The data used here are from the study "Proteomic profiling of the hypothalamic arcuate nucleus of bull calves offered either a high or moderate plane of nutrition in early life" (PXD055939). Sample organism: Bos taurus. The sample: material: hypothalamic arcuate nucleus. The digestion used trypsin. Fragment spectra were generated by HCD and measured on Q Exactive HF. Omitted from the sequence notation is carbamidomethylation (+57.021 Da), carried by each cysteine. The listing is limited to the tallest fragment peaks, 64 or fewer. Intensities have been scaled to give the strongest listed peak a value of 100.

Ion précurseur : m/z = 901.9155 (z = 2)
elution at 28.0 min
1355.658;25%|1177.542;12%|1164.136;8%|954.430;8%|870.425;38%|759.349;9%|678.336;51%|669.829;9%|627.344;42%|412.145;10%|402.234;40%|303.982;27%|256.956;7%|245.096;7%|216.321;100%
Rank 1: GSSSEPM[+15.9949]QLGGEPQPASK - tentative
Neutral mass: 1801.816 Da
Labelled peaks:
- int(PM[+15.9949]), 245.096
- y4, 402.234
- y6, 627.344
- y13(2+), 678.336
- y9, 870.425
- y13, 1355.658